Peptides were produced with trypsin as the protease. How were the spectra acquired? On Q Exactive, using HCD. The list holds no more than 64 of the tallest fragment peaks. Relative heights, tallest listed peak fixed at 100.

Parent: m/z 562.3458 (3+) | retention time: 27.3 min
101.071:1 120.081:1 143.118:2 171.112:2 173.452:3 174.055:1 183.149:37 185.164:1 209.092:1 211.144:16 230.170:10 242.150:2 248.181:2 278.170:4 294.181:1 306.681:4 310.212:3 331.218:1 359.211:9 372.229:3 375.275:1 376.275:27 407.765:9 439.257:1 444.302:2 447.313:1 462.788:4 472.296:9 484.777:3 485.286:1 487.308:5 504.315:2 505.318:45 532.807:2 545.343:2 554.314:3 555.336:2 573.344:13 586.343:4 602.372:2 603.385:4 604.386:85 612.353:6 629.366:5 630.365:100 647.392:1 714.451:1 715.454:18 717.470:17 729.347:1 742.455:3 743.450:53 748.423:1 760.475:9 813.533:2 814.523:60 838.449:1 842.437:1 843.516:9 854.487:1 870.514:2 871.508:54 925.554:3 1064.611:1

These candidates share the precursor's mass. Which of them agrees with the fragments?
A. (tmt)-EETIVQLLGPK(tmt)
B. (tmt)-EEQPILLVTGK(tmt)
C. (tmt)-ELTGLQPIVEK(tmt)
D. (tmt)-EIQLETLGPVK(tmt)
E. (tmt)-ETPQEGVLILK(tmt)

Answer: C

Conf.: 99%
Identified fragments: b4+ 630.37 | y3+ 604.39 | y5+ 814.52 | b6+ 871.51 | b5+ 743.45 | y2+ 505.32 | internal PI-CO 183.15 | y1+ 376.28 | a5+ 715.45 | y4+ 717.47 | internal PI 211.14 | b3+ 573.34 | intact tag 230.17 | b2+ 472.30 | y5++ 407.77 | a6+ 843.52 | b1+ 359.21 | b4-H2O+ 612.35 | y2-H2O+ 487.31 | y6-H2O++ 462.79 | internal PIV 310.21 | y6-NH3+ 925.55 | internal GL-CO 143.12 | internal LQ 242.15 | a4+ 602.37 | b3-H2O+ 555.34 | a2+ 444.30 | internal GL 171.11 | a3+ 545.34 | a1+ 331.22 | internal PIVE 439.26 | b8-NH3+ 1064.61 | immonium Q 101.07 | b6-NH3+ 854.49 | y3-NH3++ 294.18